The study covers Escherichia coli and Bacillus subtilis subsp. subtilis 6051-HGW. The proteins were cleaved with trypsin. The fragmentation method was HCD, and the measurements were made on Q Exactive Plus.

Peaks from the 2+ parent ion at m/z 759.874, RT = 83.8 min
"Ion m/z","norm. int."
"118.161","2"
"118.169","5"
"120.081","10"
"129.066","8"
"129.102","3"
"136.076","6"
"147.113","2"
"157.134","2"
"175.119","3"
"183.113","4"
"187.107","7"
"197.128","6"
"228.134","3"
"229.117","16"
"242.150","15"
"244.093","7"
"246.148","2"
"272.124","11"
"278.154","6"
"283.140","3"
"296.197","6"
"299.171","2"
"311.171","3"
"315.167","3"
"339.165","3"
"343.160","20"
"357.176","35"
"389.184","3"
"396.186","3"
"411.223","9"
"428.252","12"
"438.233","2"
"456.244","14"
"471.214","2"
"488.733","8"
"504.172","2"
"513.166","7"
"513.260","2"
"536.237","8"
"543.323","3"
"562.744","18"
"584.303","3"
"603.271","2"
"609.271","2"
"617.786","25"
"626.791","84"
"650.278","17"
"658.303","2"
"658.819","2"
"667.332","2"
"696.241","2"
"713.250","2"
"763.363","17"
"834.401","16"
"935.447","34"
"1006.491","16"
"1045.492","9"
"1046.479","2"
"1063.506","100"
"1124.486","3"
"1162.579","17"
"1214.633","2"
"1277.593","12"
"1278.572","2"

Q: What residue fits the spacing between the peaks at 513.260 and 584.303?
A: The observed gap, 71.043, agrees with the residue mass of alanine (A), 71.037.

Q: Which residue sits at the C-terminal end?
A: K (lysine).

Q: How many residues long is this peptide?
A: The peptide is 15 residues long.

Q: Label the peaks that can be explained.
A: 1063.506 y10; 357.176 b4; 935.447 y8; 343.160 internal DVGA; 650.278 y5; 1162.579 y11; 763.363 y6; 229.117 internal LD; 1006.491 y9; 834.401 y7; 242.150 b3; 456.244 b5; 428.252 a5; 1277.593 y12; 272.124 internal DVG; 1045.492 y10-H2O; 129.066 b2; 536.237 y4; 244.093 internal NE; 278.154 y2; 129.102 y1-H2O; 389.184 y3-H2O; 584.303 b7; 339.165 b4-H2O; 228.134 internal IN; 147.113 y1; 513.260 b6; 438.233 b5-H2O; 667.332 b8-H2O; 1046.479 y10-NH3; 299.171 internal AIN; 504.172 internal NEEM

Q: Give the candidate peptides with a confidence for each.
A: GALDVGATAINEEMK 99%

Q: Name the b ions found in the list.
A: b2, b3, b4, b5, b6 and b7.

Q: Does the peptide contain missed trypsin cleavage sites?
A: None were missed.

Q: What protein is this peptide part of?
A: NADP-dependent malic enzyme (maeB, P76558, Escherichia coli), residues 330 to 344.